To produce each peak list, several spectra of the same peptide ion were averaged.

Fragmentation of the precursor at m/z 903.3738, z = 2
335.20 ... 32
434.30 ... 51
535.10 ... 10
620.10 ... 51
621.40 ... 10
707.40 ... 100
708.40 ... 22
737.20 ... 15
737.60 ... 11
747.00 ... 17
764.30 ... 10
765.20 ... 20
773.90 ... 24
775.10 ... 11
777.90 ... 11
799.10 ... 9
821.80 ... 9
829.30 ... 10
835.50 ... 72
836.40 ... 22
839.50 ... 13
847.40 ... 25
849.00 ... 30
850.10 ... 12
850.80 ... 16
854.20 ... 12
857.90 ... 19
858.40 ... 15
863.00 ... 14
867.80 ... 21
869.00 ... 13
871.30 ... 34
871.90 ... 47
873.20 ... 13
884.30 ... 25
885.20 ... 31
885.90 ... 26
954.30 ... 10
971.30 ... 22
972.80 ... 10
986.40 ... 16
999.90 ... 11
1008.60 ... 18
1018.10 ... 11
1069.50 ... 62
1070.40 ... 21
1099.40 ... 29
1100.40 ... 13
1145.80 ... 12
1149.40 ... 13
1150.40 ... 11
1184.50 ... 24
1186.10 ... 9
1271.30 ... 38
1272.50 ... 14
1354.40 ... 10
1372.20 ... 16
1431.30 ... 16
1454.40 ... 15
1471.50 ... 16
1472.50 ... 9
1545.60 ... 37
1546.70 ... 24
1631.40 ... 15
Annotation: y2 (335.20) | y3 (434.30) | y4 (620.10) | y5 (707.40) | y6 (835.50) | y8 (1069.50) | y9 (1184.50) | y10 (1271.30) | y12 (1545.60) | b4 (535.10) | b6 (737.20) | b8 (971.30) | b9 (1099.40) | b12 (1471.50) | b8-NH3 (954.30) | b11-H2O (1354.40) | y5 iso1 (708.40) | y6 iso1 (836.40) | y8 iso1 (1070.40) | b9 iso1 (1100.40) | y10 iso1 (1272.50) | b12 iso1 (1472.50) | y12 iso1 (1546.70)
Possible identities:
* LM[Oxidation]NC[Carbamidomethyl]SDYAQSWVC[Carbamidomethyl]R (confidence 99%)
Share of listed intensity explained: 51%
Cleavages seen: 9 of 13
Protein's organism: Schizosaccharomyces pombe
Order taken from the database: L1-M2, N3-C4, Y7-A8, C13-R14

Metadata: The sample material stems from Schizosaccharomyces pombe. The fragments were produced by CID. Expect fragment mass errors of up to 0.5 m/z.